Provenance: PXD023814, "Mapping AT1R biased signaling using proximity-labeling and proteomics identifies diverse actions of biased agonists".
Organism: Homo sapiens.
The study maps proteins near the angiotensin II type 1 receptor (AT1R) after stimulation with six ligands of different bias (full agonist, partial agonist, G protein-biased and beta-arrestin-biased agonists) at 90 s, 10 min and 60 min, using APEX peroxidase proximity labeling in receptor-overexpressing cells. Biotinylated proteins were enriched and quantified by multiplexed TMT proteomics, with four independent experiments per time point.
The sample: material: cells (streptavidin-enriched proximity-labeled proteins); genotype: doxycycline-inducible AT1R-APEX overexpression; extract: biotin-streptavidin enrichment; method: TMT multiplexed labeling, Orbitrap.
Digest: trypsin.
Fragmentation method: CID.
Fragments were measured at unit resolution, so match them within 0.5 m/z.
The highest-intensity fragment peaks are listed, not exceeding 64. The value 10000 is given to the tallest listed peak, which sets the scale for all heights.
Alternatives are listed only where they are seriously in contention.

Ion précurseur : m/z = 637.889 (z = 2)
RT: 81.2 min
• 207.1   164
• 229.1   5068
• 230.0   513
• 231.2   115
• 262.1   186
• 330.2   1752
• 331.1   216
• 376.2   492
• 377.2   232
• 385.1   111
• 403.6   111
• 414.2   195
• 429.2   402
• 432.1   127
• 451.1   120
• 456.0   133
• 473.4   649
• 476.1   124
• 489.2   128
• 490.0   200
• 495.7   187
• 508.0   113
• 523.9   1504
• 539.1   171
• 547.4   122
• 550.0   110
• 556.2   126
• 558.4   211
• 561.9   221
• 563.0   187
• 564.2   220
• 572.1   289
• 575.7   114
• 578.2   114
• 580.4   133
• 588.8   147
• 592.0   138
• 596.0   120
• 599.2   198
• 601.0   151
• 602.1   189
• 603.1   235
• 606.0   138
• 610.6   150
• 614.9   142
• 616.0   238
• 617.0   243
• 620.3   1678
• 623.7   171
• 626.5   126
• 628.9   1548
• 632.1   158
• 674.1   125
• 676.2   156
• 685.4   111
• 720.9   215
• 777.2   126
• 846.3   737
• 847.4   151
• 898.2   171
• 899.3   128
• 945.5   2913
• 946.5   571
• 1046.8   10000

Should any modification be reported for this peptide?
Yes, this peptide carries a TMT 6/10/11-plex tag on the N-terminus.

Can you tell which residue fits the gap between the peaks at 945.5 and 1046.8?
Observed difference: 101.3. Matching residue: threonine (T). Residue mass: 101.0.

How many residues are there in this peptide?
Number of residues: 9.

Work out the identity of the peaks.
* 229.1 = y2 +PL
* 330.2 = y3 +T
* 429.2 = y4 +V
* 377.2 = b1 +[TMT6plex]-F
* 945.5 = b6
* 1046.8 = b7 +T
* 628.9 = prec-H2O++
* 946.5 = b6 M+1

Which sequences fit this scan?
1. [TMT6plex]-FLWGIVTPL	0.98

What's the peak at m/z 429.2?
Identity of m/z 429.2: y4 - the last 4 residues (VTPL), charge 1+.

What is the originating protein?
Neutral amino acid transporter B(0) (SLC1A5, Q15758), residues 336 to 344.

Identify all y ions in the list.
y2, y3 and y4.